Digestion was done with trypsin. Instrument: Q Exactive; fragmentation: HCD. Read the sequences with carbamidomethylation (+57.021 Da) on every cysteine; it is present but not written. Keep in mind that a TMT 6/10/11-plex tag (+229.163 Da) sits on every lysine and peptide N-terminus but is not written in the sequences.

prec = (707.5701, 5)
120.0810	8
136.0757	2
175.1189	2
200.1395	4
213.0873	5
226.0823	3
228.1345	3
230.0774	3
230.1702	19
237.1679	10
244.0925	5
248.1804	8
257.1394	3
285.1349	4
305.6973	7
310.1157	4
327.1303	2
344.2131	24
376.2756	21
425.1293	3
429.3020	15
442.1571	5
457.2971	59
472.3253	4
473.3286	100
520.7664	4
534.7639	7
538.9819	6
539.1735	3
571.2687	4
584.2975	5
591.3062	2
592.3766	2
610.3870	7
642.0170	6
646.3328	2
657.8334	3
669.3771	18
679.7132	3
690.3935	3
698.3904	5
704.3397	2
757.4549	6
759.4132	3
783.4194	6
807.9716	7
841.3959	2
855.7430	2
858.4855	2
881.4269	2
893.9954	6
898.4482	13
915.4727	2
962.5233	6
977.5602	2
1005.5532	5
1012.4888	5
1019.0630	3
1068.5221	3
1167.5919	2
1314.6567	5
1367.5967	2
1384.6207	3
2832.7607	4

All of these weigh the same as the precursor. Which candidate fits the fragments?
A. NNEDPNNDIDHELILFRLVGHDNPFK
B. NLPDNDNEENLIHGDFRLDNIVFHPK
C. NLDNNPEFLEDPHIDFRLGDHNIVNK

Best fit: B
Per candidate, the matched b and y ions number 2 for A, 21 for B and 3 for C.

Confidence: 0.99
Annotated peaks:
  376.2756 y1
  473.3286 y2
  237.1679 y2^2
  610.3870 y3
  305.6973 y3^2
  757.4549 y4
  807.9716 y11^2
  538.9819 y11^3
  893.9954 y13^2
  962.5233 y14^2
  642.0170 y14^3
  1019.0630 y15^2
  679.7132 y15^3
  344.2131 b1
  457.2971 b2
  669.3771 b4
  783.4194 b5
  898.4482 b6
  1012.4888 b7
  1384.6207 b10
  855.7430 b20^3
  592.3766 y3-H2O
  881.4269 b6-NH3
  1367.5967 b10-NH3
  429.3020 a2
  200.1395 internal NL-CO
  213.0873 internal PD
  226.0823 internal NE-H2O
  228.1345 internal NL
  230.0774 internal DN
  244.0925 internal NE
  257.1394 internal FH-CO
  285.1349 internal FH
  310.1157 internal HGD
  327.1303 internal PDN
  442.1571 internal PDND
  120.0810 imm F
  230.1702 cleaved tag